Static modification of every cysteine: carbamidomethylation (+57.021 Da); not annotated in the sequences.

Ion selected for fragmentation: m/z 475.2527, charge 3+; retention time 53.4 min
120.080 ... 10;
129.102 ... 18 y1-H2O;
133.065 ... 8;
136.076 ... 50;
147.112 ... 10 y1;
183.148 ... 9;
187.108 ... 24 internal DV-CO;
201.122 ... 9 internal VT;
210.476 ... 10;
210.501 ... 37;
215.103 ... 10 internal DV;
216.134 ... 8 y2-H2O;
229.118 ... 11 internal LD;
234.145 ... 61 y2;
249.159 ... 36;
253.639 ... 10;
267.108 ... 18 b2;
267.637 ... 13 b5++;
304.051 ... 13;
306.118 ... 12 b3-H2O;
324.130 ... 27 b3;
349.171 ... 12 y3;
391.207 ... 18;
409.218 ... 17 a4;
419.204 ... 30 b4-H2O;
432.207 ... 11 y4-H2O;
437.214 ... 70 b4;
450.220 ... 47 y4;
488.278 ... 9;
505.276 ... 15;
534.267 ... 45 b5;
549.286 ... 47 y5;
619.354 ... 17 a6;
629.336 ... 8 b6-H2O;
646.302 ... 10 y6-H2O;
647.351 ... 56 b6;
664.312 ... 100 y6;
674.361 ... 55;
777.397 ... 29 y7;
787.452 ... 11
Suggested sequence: EHGIPLLDVTDSK 99%
Modifications: none; Formula: C62H102N16O22; Precursor error: +0.6 ppm; Bonds covered: 11 of 12; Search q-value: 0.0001; Taxon: Toxoplasma gondii; Observed mass: 1422.736 Da

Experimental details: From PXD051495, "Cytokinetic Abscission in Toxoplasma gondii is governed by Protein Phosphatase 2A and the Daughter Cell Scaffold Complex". The sample under study is from Toxoplasma gondii. Digested with trypsin. Data acquired on Q Exactive HF.